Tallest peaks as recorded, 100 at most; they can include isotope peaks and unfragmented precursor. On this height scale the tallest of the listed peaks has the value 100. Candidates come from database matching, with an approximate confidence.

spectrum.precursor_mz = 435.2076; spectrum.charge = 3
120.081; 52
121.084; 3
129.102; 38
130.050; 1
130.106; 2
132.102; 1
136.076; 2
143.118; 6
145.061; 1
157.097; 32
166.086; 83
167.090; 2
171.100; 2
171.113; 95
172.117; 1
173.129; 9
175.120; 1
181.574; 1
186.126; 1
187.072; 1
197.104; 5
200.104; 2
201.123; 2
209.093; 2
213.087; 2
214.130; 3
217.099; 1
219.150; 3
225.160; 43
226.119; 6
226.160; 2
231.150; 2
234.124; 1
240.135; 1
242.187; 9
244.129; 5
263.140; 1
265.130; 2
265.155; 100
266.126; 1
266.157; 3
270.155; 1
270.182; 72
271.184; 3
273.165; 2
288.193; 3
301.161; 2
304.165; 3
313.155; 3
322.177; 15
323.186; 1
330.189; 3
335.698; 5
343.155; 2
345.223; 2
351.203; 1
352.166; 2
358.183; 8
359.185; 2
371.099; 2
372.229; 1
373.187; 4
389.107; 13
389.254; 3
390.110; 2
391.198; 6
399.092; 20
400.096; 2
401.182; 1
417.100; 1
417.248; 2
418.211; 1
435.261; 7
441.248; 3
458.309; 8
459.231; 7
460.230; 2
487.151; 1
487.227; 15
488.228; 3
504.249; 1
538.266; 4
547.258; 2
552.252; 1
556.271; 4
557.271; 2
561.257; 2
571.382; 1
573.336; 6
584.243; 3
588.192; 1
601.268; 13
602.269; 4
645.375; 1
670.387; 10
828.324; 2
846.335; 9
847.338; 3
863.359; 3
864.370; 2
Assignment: GRSGENFDKFF [99%]
Elemental formula: C59H82N16O18 | Precursor error: +1.3 ppm | Intensity explained: 30% | Bond coverage: 9 of 10 | Taxon: Homo sapiens | Precursor neutral mass: 1302.601 Da | Cleavage: one end was not made by the enzyme | Order not fixed by the main ion series: G1-R2
Peak identities: 120.081 is F immonium; 121.084 is F immonium iso1; 166.086 is y1+; 167.090 is y1+ iso1; 197.104 is b2-NH3+; 214.130 is b2+; 273.165 is a3+; 301.161 is b3+; 313.155 is y2+; 330.189 is a4+; 358.183 is b4+; 359.185 is b4+ iso1; 391.198 is FDK internal; 441.248 is y3+; 459.231 is a5+; 460.230 is a5+ iso1; 487.227 is b5+; 488.228 is b5+ iso1; 538.266 is y4-H2O+; 556.271 is y4+; 557.271 is y4+ iso1; 561.257 is b10-NH3++; 584.243 is b6-NH3+; 601.268 is b6+; 602.269 is b6+ iso1; 846.335 is b8-NH3+; 847.338 is b8-NH3+ iso1; 863.359 is b8+

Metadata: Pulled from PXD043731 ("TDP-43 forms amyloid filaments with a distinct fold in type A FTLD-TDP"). The sample comes from Homo sapiens. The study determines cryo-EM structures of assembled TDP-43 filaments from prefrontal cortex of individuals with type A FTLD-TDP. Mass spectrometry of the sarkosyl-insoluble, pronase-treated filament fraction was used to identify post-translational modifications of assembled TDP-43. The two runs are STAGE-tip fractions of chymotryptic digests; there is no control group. Cleaved with chymotrypsin. Acquired on Orbitrap Eclipse with HCD.